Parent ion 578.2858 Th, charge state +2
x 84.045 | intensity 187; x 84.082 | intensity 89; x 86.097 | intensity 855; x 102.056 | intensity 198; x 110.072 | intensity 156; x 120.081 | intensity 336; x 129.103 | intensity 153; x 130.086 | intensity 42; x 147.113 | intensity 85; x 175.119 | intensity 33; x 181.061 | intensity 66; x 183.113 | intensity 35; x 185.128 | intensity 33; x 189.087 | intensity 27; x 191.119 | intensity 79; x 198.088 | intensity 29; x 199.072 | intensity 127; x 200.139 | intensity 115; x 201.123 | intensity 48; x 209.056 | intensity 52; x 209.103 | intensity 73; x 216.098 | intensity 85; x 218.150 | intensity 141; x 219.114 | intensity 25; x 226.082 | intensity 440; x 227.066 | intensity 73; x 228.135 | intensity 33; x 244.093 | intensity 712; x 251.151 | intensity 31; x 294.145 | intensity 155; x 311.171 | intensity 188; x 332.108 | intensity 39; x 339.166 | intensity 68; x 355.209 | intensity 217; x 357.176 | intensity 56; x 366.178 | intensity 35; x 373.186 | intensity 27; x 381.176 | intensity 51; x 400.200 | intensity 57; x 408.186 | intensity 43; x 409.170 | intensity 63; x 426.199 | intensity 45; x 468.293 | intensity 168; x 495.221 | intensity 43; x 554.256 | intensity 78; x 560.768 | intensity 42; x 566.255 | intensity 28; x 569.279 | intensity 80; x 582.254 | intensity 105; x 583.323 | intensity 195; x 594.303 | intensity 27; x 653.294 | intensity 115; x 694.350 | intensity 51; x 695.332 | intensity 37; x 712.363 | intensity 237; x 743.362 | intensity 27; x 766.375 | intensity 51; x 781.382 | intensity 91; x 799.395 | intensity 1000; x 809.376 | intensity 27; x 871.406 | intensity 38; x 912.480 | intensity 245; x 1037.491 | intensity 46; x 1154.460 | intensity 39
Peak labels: y(1) (147.113); y(2) (218.150); y(3) (355.209); y(4) (468.293); y(5) (583.323); y(6) (712.363); y(7) (799.395); y(7)++ (400.200); y(8) (912.480); b(2) (244.093); b(3) (357.176); y(1)-H2O (129.103); y(1)-NH3 (130.086); y(2)-H2O (200.139); y(2)-NH3 (201.123); y(6)-H2O (694.350); y(6)-NH3 (695.332); y(7)-H2O (781.382); b(2)-H2O (226.082); b(2)-NH3 (227.066); b(3)-H2O (339.166); b(4)-H2O (426.199); a(1) (102.056); a(2) (216.098); precursor-H2O++ (569.279); HA internal (209.103); NI internal (228.135); LH internal (251.151); SED internal (332.108); DLH internal (366.178); EDLH internal (495.221); imm(E-H2O) (84.045); imm(K-NH3) (84.082); imm(L/I) (86.097); imm(H) (110.072)
Candidate peptides:
1. ENISEDLHAK (confidence 99%)
Elemental formula: C48H78N14O19
Precursor error: +0.2 ppm
From protein: Lysine--tRNA ligase (lysS, Q7N1C8)
Protein positions: 42-51
Protein's organism: Photorhabdus laumondii
Observed mass: 1154.557 Da
Order taken from the database: E1-N2

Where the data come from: Organism of origin: Photorhabdus laumondii. Cell pellets lysed in deoxycholate buffer, reduced with TCEP, alkylated with chloroacetamide, trypsin digested, desalted on C18 spin columns; nanoLC C18 30 min gradient on Q Exactive Plus, label-free quantification. The proteins underwent trypsin digestion.